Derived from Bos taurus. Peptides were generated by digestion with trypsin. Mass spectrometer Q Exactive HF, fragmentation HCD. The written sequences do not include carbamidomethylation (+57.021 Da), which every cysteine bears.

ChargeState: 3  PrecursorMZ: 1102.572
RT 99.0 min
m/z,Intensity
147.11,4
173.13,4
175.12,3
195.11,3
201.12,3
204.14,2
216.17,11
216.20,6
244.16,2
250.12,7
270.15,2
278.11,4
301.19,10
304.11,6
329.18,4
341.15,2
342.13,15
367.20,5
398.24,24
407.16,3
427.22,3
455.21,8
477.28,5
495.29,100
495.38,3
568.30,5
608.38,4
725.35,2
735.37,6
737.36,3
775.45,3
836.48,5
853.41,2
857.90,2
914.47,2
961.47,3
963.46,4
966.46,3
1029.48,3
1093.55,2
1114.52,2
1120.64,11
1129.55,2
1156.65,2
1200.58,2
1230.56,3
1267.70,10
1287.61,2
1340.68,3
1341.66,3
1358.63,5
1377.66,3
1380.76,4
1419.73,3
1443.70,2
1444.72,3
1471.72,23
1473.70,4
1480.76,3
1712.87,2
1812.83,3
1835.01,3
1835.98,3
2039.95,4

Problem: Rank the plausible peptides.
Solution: SLQYSRPEGPDGALPEDLLFGNLDLLPPPGK
Assignment confidence: 0.99
Competing matches: n/a

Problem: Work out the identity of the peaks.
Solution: y1 at 147.11, a2 at 173.13, internal-PP at 195.11, b2 at 201.12, y2 at 204.14, y3 at 301.19, b3 at 329.18, internal-PDGA at 341.15, internal-PED at 342.13, y4 at 398.24, internal-LPED at 455.21, y5 at 495.29, internal-PEDLL at 568.30, y6 at 608.38, b6 at 735.37, y8 at 836.48, b8 at 961.47, b18++ at 963.46, b20++ at 1093.55, y11 at 1120.64, b11 at 1230.56, y12 at 1267.70, b12 at 1287.61, b25-H2O++ at 1340.68, b13 at 1358.63, b14 at 1471.72, y28-NH3++ at 1480.76, b17 at 1812.83, y17 at 1835.01